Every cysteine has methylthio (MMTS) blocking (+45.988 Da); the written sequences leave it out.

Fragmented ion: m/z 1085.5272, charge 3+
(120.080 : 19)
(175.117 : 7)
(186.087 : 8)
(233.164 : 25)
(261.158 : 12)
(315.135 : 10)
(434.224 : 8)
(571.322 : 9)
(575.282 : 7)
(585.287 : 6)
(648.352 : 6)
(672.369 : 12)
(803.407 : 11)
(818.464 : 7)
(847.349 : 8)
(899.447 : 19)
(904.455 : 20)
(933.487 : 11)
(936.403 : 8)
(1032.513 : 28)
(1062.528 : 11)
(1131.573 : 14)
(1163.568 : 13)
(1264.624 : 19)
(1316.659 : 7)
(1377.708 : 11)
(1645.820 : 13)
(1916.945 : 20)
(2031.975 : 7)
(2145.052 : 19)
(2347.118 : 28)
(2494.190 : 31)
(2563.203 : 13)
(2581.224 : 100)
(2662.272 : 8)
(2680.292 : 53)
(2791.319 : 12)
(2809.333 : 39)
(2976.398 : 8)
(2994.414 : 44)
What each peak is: y_1 +R at 175.117, y_5 at 571.322, y_6 +T at 672.369, y_7 +M at 803.407, y_8 +T at 904.455, y_9 +Q at 1032.513, y_10 +V at 1131.573, y_12 +NA at 1316.659, y_15 +SIE at 1645.820, y_17 +RN(deam) at 1916.945, y_18 +D at 2031.975, y_19 +I at 2145.052, y_21 +SD at 2347.118, y_22 +F at 2494.190, y_23 +S at 2581.224, y_24 +V at 2680.292, y_25 +E at 2809.333, y_27 +GQ at 2994.414, b_2 +LF at 261.158, b_5 +GQE at 575.282, y_23-H2O at 2563.203, y_24-H2O at 2662.272, y_25-H2O at 2791.319, y_27-H2O at 2976.398, a_2 at 233.164, internal GQ at 186.087, immonium F at 120.080
Hits:
  LFGQEVSFSDIDRN(deam)SIENAVQTMTGPLER (90%)
Modifications: deamidation on N14
Monoisotopic mass: 3253.5561 Da
Cleavages seen: 18 of 28
Neutral mass: 3253.560 Da
Order not fixed by the main ion series: L1-F2, G3-Q4, S9-D10, R13-N14, S15-E17, N18-A19, G25-E28

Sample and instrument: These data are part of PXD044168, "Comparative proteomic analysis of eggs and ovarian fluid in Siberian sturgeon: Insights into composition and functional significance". Source species: Acipenser baerii. The proteins underwent trypsin digestion. Mass spectrometer used: Orbitrap Exploris 480.